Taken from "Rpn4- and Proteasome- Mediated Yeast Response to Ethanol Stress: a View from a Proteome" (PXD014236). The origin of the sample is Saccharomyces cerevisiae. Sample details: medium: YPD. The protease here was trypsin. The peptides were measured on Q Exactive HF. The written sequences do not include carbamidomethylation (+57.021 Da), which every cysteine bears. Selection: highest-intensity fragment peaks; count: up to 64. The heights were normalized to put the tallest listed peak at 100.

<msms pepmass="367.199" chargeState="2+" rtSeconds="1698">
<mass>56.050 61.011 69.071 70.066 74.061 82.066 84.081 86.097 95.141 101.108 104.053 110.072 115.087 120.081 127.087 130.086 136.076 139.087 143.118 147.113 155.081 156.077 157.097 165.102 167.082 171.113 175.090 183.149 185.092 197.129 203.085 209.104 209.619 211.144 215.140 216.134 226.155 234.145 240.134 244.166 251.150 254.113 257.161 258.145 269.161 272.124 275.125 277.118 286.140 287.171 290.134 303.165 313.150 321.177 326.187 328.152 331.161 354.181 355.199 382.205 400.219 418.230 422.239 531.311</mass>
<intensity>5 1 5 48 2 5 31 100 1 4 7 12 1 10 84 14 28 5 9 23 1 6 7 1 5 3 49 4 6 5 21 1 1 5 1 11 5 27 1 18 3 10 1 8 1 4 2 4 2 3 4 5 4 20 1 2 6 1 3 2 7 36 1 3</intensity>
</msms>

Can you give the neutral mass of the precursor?
(m/z − 1.00728) × 2 = 732.383 Da.

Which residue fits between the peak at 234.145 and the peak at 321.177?
That is a gap of 87.032, so it matches serine (S) (residue mass 87.032).

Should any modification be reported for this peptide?
Negative.

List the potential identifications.
AMIPSSK
Estimated confidence: 98%

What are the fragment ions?
86.097 = imm(L/I), 175.090 = a2+, 70.066 = imm(P), 418.230 = y4+, 84.081 = imm(K-NH3), 234.145 = y2+, 147.113 = y1+, 203.085 = b2+, 321.177 = y3+, 130.086 = y1-NH3+, 216.134 = y2-H2O+, 254.113 = internal-PSS-H2O, 104.053 = imm(M), 157.097 = internal-PS-CO, 400.219 = y4-H2O+, 185.092 = internal-PS, 167.082 = internal-PS-H2O, 211.144 = internal-IP, 303.165 = y3-H2O+, 183.149 = internal-IP-CO, 272.124 = internal-PSS, 101.108 = imm(K), 531.311 = y5+, 209.619 = y4++

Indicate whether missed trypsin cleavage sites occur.
No, none.